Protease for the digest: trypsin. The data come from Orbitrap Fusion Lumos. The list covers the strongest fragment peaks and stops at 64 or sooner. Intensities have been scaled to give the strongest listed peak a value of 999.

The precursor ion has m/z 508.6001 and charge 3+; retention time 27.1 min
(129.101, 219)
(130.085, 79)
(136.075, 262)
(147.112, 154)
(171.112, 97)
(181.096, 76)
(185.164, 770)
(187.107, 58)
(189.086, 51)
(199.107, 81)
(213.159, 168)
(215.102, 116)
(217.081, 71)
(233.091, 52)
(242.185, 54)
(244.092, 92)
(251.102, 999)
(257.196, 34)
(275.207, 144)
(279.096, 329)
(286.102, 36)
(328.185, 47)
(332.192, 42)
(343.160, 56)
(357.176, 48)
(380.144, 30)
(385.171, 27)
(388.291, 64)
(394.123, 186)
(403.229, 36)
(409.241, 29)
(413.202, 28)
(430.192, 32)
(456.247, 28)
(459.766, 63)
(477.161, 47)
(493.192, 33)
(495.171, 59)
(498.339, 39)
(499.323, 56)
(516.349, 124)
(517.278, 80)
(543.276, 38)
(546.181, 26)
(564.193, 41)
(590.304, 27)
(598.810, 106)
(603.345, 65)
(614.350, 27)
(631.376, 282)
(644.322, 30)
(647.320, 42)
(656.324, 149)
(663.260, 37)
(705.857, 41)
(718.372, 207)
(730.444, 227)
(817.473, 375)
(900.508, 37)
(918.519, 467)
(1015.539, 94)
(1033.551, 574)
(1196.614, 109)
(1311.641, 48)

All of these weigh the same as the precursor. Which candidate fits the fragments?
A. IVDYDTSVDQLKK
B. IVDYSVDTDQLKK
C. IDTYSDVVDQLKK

Answer: A
For the b and y ions, the match counts are 19 for A, 14 for B and 7 for C.

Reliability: secure
Fragment matches:
ion	m/z
y1	147.112
y2	275.207
y3	388.291
y4	516.349
y5	631.376
y6	730.444
y7	817.473
y7++	409.241
y8	918.519
y8++	459.766
y9	1033.551
y9++	517.278
y10	1196.614
y10++	598.810
y11	1311.641
y11++	656.324
y12++	705.857
b2	213.159
b3	328.185
y1-H2O	129.101
y1-NH3	130.085
y2-H2O	257.196
y4-H2O	498.339
y4-NH3	499.323
y5-NH3	614.350
y8-H2O	900.508
y9-H2O	1015.539
y11-H2O++	647.320
a2	185.164
SV internal	187.107
TS internal	189.086
VD internal	215.102
DT internal	217.081
LK internal	242.185
DQ internal	244.092
DY-CO internal	251.102
DY internal	279.096
VDQ internal	343.160
DQL internal	357.176
YDT internal	380.144
DYD internal	394.123
SVDQ internal	430.192
VDQL internal	456.247
VDYD internal	493.192
DYDT internal	495.171
immonium Y	136.075